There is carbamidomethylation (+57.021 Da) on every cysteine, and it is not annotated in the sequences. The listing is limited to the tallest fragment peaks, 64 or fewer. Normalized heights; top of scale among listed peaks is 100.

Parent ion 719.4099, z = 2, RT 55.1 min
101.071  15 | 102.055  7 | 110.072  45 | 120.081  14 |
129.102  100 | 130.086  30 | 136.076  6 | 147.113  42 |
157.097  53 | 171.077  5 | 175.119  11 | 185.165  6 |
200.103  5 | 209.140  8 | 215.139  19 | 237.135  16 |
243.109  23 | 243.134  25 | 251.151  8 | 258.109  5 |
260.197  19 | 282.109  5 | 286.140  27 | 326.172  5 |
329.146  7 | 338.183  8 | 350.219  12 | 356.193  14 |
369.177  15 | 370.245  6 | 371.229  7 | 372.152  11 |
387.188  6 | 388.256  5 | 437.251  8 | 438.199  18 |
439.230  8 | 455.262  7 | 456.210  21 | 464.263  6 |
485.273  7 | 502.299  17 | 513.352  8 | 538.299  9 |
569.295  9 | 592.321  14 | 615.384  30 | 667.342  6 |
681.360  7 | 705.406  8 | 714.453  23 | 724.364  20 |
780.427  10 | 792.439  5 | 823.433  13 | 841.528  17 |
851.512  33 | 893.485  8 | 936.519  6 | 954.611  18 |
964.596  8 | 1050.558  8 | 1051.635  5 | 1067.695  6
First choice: [+43.0058]-LETSLHVLNQIK
Certainty: confident
Also possible: none close
Modified residues: carbamylation on the N-terminus
Calculated monoisotopic mass: 1436.7987 Da
Bonds covered: 11 of 11
Organism: Homo sapiens
Observed mass: 1436.805 Da
Order not fixed by the main ion series: none
Explained peaks:
101.071  15 imm. Q | 102.055  7 imm. E | 110.072  45 imm. H | 120.081  14 unknown |
129.102  100 a1 | 130.086  30 y1-NH3 | 136.076  6 unknown | 147.113  42 y1 |
157.097  53 b1 | 171.077  5 unknown | 175.119  11 unknown | 185.165  6 unknown |
200.103  5 unknown | 209.140  8 internal HV-CO | 215.139  19 unknown | 237.135  16 internal HV |
243.109  23 internal NQ | 243.134  25 unknown | 251.151  8 internal LH | 258.109  5 unknown |
260.197  19 y2 | 282.109  5 unknown | 286.140  27 b2 | 326.172  5 unknown |
329.146  7 unknown | 338.183  8 internal SLH | 350.219  12 internal LHV | 356.193  14 internal LNQ |
369.177  15 b3-H2O | 370.245  6 y3-H2O | 371.229  7 y3-NH3 | 372.152  11 unknown |
387.188  6 b3 | 388.256  5 y3 | 437.251  8 internal SLHV | 438.199  18 unknown |
439.230  8 internal TSLH | 455.262  7 internal VLNQ | 456.210  21 b4-H2O | 464.263  6 internal HVLN |
485.273  7 y4-NH3 | 502.299  17 y4 | 513.352  8 unknown | 538.299  9 unknown |
569.295  9 b5-H2O | 592.321  14 unknown | 615.384  30 y5 | 667.342  6 unknown |
681.360  7 unknown | 705.406  8 unknown | 714.453  23 y6 | 724.364  20 b6 |
780.427  10 unknown | 792.439  5 unknown | 823.433  13 b7 | 841.528  17 unknown |
851.512  33 y7 | 893.485  8 unknown | 936.519  6 b8 | 954.611  18 unknown |
964.596  8 y8 | 1050.558  8 b9 | 1051.635  5 y9 | 1067.695  6 unknown

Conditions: Biological source: Homo sapiens. Conditions of this sample: clinical group: histologically normal; time: adult; material: CD4+ T cells; extract: basic reversed-phase peptide fractionation; method: basic reversed-phase fractionation, LTQ Orbitrap Velos; fraction: 01. The sample was digested using trypsin. Fragmentation method: HCD.